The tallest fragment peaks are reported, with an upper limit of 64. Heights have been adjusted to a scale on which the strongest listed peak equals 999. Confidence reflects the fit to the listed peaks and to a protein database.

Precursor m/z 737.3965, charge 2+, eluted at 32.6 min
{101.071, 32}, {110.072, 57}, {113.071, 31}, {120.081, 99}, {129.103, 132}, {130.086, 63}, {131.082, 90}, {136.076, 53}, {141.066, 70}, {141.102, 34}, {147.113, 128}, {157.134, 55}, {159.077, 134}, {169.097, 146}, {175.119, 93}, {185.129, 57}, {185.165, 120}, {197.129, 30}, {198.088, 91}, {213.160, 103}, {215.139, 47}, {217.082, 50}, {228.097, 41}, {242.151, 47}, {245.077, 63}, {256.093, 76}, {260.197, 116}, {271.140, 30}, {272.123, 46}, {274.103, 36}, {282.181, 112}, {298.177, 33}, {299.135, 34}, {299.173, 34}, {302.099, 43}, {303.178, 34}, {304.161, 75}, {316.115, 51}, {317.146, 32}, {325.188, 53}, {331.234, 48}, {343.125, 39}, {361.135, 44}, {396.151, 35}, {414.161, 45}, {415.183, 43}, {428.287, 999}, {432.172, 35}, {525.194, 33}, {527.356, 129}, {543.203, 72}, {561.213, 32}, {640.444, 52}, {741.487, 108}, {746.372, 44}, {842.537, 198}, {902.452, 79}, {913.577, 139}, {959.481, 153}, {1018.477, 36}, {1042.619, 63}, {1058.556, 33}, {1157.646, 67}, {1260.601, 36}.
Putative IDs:
1. ASGTDEATTLVPAIK (0.99)
Elemental formula: C63H108N16O24
Matched intensity: 72%
Cleavages seen: 12 of 14
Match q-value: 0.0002
Measured neutral mass: 1472.778 Da
Residues the ladder does not order: A1-S2, G3-T4
Fragment matches: 147.11 is y1 | 260.20 is y2 | 331.23 is y3 | 428.29 is y4 | 527.36 is y5 | 640.44 is y6 | 741.49 is y7 | 842.54 is y8 | 913.58 is y9 | 1042.62 is y10 | 1157.65 is y11 | 159.08 is b2 | 317.15 is b4 | 432.17 is b5 | 561.21 is b6 | 129.10 is y1-H2O | 130.09 is y1-NH3 | 141.07 is b2-H2O | 198.09 is b3-H2O | 299.14 is b4-H2O | 414.16 is b5-H2O | 543.20 is b6-H2O | 131.08 is a2 | 141.10 is PA-CO internal | 169.10 is PA internal | 185.17 is LV-CO internal | 197.13 is VP internal | 213.16 is LV internal | 215.14 is TL internal | 217.08 is TD internal | 245.08 is DE internal | 256.09 is GTD-H2O internal | 274.10 is GTD internal | 282.18 is PAI internal | 316.12 is DEA internal | 361.14 is SGTD internal
Likely also present: IADDVGGVVLDDER [z=2] - 175.12 is y1 | 185.13 is b2 | 304.16 is y2 | 415.18 is b4 | 746.37 is y6 | 959.48 is y9 | 1058.56 is y10

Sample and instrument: Cleavage enzyme: trypsin. Mass spectrometer used: Q Exactive.